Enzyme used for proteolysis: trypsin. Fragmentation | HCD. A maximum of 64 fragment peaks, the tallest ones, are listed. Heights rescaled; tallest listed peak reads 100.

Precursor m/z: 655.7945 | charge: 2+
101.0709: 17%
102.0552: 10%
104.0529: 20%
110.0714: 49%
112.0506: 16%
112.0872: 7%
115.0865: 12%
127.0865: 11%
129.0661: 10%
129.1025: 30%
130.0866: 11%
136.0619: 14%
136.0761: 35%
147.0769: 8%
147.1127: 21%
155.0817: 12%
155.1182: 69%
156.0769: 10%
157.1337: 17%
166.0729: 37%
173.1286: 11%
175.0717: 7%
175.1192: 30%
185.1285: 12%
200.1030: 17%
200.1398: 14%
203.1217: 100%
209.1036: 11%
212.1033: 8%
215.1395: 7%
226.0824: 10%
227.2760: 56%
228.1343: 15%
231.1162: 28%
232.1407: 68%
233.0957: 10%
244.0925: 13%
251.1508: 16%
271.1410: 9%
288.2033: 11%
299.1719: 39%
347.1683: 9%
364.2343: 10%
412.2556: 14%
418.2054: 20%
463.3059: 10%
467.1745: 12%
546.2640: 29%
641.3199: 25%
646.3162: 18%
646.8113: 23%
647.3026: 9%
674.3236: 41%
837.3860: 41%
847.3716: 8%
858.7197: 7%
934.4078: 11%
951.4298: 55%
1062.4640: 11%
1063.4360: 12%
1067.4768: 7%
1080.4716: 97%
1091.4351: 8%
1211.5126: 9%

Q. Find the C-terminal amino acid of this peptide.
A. Arginine (R)

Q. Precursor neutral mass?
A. 1309.574 Da, i.e. (m/z − 1.00728) × 2.

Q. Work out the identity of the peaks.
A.
175.1192: y1 +R
232.1407: y2 +G
347.1683: y3 +D
418.2054: y4 +A
546.2640: y5 +Q
674.3236: y6 +Q
837.3860: y7 +Y
951.4298: y8 +N
1080.4716: y9 +E
1211.5126: y10 +M
231.1162: b2 +VM
934.4078: y8-NH3
1062.4640: y9-H2O
1063.4360: y9-NH3
203.1217: a2
200.1030: internal QA
226.0824: internal EN-H2O
244.0925: internal EN
101.0709: immonium Q
102.0552: immonium E
104.0529: immonium M
112.0872: immonium R-NH3
136.0761: immonium Y

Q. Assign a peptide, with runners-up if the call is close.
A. VMENYQQADGR (0.99)